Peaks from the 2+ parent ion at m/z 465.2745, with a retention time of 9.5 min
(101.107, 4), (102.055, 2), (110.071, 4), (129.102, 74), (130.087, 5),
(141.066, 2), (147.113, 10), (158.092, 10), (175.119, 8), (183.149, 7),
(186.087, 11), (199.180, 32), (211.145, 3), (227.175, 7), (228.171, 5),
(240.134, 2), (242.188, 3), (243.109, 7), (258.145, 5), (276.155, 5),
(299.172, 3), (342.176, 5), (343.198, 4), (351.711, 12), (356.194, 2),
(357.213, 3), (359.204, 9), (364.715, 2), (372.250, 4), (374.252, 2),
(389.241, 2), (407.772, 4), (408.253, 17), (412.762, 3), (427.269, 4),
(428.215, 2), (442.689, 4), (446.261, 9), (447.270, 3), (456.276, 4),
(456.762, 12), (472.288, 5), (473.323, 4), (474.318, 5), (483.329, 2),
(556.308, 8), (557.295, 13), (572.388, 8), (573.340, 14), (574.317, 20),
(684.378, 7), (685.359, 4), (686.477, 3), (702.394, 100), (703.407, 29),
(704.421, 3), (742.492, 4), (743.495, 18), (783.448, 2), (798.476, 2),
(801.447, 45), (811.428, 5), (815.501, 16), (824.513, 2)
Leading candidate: KVETLPSR 99%
PTMs: none
Calculated mass: 928.5342 Da
Error: +0.3 ppm
Bond coverage: 6 of 7
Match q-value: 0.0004
Species: Akkermansia muciniphila
Observed mass: 928.534 Da
Order not shown by the fragments: P6-S7
Ions assigned: a1 (101.107), imm E (102.055), y1-NH3 (158.092), y1 (175.119), b2-NH3 (211.145), b2 (228.171), y3-NH3 (342.176), b3 (357.213), y3 (359.204), precursor-NH3++ (456.762), y4 (472.288), y5-NH3 (556.308), y5 (573.340), y6-NH3 (685.359), y7 (801.447)

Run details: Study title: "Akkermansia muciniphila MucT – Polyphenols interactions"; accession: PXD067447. The sample was prepared from Akkermansia muciniphila ATCC BAA-835. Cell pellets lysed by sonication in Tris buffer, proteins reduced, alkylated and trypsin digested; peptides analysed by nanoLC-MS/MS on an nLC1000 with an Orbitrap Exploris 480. Enzymatic digestion was performed using trypsin. Mass spectrometer Orbitrap Exploris 480, fragmentation HCD.